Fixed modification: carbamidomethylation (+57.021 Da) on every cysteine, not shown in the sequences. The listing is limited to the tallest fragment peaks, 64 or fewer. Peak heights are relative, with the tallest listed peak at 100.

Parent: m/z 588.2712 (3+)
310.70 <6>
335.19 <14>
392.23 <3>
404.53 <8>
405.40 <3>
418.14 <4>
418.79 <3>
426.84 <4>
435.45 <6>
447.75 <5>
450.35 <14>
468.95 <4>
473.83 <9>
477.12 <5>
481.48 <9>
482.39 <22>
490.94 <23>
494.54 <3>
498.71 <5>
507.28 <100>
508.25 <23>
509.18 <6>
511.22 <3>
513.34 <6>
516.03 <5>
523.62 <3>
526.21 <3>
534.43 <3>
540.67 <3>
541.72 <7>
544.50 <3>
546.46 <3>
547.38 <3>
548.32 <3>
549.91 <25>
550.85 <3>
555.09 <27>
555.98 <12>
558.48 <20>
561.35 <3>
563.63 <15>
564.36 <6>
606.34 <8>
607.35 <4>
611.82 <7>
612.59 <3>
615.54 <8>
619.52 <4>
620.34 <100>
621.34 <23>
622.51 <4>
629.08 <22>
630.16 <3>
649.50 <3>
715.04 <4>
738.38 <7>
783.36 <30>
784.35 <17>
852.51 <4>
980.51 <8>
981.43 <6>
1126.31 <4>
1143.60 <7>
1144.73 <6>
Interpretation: MIHELNNQYIGDCR
Assignment confidence: 99%
Competing matches: n/a
Modified residues: only the fixed ones; Molecular formula: C73H115N23O24S2; Error: -0.5 ppm; Share of listed intensity explained: 61%; Cleavages seen: 8 of 13; Source protein: Splicing factor TSR1 (TCDM_01758, V5B896); Position in protein: 184-197; Species: Trypanosoma cruzi
Annotated peaks:
y2+	335.19
y3+	450.35
y4+	507.28
y5+	620.34
y5++	310.70
y6+	783.36
y6++	392.23
y8++	513.34
b4+	511.22
b6+	738.38
b7+	852.51
b7++	426.84
b8+	980.51
b8++	490.94
b9+	1143.60
b10++	629.08
b12++	715.04
b5-H2O+	606.34
b9-H2O++ or b9-NH3++	563.63
y4+ iso1	508.25
y5+ iso1	621.34
y6+ iso1	784.35

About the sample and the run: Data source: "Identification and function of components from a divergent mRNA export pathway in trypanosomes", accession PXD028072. In terms of species, the sample is from Trypanosoma cruzi Dm28c. Recorded for this sample: strain: Dm28c; treatment: pull-down bait TcSub2. The proteins were cleaved with trypsin. The spectra were recorded on LTQ Orbitrap XL ETD. Fragment tolerance: 0.5 m/z.